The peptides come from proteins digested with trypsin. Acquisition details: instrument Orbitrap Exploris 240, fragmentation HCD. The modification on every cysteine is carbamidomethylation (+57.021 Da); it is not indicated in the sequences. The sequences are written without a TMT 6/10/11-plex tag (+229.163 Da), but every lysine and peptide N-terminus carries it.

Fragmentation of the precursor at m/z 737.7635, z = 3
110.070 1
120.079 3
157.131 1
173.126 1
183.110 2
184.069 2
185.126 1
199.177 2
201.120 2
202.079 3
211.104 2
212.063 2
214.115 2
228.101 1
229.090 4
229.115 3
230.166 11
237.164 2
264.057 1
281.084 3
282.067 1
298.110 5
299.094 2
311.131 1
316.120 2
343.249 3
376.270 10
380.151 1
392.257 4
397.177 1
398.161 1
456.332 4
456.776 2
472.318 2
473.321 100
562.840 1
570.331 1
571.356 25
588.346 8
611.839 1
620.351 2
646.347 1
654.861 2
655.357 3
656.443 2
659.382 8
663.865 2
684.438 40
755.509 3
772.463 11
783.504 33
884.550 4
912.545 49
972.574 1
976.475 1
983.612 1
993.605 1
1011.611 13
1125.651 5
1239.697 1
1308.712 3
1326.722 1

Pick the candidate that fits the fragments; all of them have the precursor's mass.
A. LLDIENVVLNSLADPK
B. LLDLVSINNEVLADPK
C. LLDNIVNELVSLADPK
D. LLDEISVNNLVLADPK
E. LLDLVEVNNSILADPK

E, that is, LLDLVEVNNSILADPK. A count of matched b and y ions gives 11 for A, 11 for B, 10 for C, 9 for D and 17 for E.

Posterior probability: 99%
Fragment assignments:
m/z 157.131: internal-LA-CO
m/z 173.126: internal-SI-CO
m/z 183.110: internal-SI-H2O
m/z 184.069: internal-NS-H2O
m/z 185.126: internal-LA
m/z 201.120: internal-SI
m/z 202.079: internal-NS
m/z 214.115: internal-VN
m/z 229.090: internal-NN
m/z 229.115: internal-LD
m/z 230.166: intact tag
m/z 237.164: y2 2+
m/z 298.110: internal-NNS-H2O
m/z 316.120: internal-NNS
m/z 343.249: b1
m/z 376.270: y1
m/z 456.332: b2
m/z 473.321: y2
m/z 570.331: y3-H2O
m/z 571.356: b3
m/z 588.346: y3
m/z 656.443: a4
m/z 659.382: y4
m/z 684.438: b4
m/z 755.509: a5
m/z 772.463: y5
m/z 783.504: b5
m/z 884.550: a6
m/z 912.545: b6
m/z 972.574: y7
m/z 983.612: a7
m/z 993.605: b7-H2O
m/z 1011.611: b7
m/z 1125.651: b8
m/z 1239.697: b9
m/z 1308.712: b10-H2O
m/z 1326.722: b10